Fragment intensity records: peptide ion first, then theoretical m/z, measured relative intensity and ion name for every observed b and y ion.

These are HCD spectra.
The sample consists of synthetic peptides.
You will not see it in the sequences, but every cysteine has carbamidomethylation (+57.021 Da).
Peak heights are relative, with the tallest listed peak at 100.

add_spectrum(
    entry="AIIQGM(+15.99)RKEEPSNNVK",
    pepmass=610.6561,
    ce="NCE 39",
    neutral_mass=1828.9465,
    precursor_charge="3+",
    peaks={185.128: (100, "b2"), 147.113: (53, "y1"), 658.352: (45, "y6"), 246.181: (29, "y2"), 360.224: (20, "y3"), 702.849: (19, "y12++"), 823.420: (18, "y14++"), 766.878: (17, "y13++"), 298.213: (11, "b3"), 735.872: (11, "b13++"), 561.299: (9, "y5"), 787.394: (9, "y7"), 474.267: (8, "y4"), 329.680: (5, "y6++"), 792.894: (4, "b14++"), 916.437: (4, "y8"), 1044.532: (4, "y9"), 600.820: (2, "y10++"), 674.338: (2, "y11++"), 426.271: (1, "b4")}
)

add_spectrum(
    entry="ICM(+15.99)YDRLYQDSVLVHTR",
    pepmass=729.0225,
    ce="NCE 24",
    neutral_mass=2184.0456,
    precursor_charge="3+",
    peaks={956.473: (100, "y15++"), 625.378: (78, "y5"), 512.294: (47, "y4"), 731.310: (45, "b11++"), 882.955: (42, "y14++"), 1036.488: (36, "y16++"), 413.226: (34, "y3"), 926.505: (33, "y8"), 274.122: (31, "b2"), 687.794: (28, "b10++"), 811.478: (23, "y7"), 630.281: (19, "b9++"), 724.446: (18, "y6"), 1054.564: (17, "y9"), 1131.496: (16, "b8"), 801.423: (15, "y13++"), 313.193: (14, "y5++"), 406.243: (13, "y7++"), 743.910: (12, "y12++"), 276.167: (11, "y2"), 175.119: (10, "y1"), 484.720: (10, "b7++"), 527.786: (10, "y9++"), 566.252: (10, "b8++"), 837.387: (10, "b13++"), 955.450: (10, "b15++"), 968.433: (10, "b7"), 780.845: (9, "b12++"), 463.756: (7, "y8++"), 256.651: (6, "y4++"), 362.727: (6, "y6++"), 1259.555: (6, "b9"), 1374.582: (6, "b10"), 1560.682: (6, "b12"), 207.116: (5, "y3++"), 421.157: (5, "b3"), 584.221: (4, "b4"), 609.317: (4, "y10++"), 886.921: (4, "b14++"), 1217.627: (4, "y10"), 428.178: (3, "b6++"), 855.349: (3, "b6")}
)

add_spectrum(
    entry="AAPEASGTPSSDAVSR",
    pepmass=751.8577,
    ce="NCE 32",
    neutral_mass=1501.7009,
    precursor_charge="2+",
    peaks={818.400: (100, "y8"), 680.821: (85, "y14++"), 1063.501: (45, "y11"), 1134.539: (37, "y12"), 976.469: (34, "y10"), 919.448: (14, "y9"), 432.257: (12, "y4"), 1263.581: (9, "y13"), 369.177: (8, "b4"), 440.214: (6, "b5"), 262.151: (5, "y2"), 527.246: (4, "b6"), 685.315: (4, "b8"), 721.348: (4, "y7"), 1360.634: (4, "y14"), 175.119: (3, "y1"), 409.704: (3, "y8++"), 634.315: (3, "y6"), 143.081: (2, "b2"), 240.134: (2, "b3"), 361.219: (2, "y3"), 547.283: (2, "y5"), 584.267: (2, "b7"), 716.339: (2, "y15++")}
)

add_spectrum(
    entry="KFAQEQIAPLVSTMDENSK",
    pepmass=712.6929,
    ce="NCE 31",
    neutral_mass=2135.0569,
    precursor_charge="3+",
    peaks={911.378: (100, "y8"), 916.489: (80, "b8"), 732.367: (56, "b6"), 1010.446: (47, "y9"), 845.452: (42, "b7"), 1220.583: (42, "y11"), 723.298: (38, "y6"), 824.345: (36, "y7"), 1126.625: (31, "b10"), 592.257: (27, "y5"), 610.795: (20, "y11++"), 507.274: (19, "b9++"), 477.230: (17, "y4"), 147.113: (16, "y1"), 348.188: (12, "y3"), 366.687: (12, "b6++"), 1123.530: (12, "y10"), 458.748: (11, "b8++"), 423.229: (9, "b7++"), 604.309: (9, "b5"), 234.145: (8, "y2"), 475.266: (6, "b4"), 646.314: (2, "y12++")}
)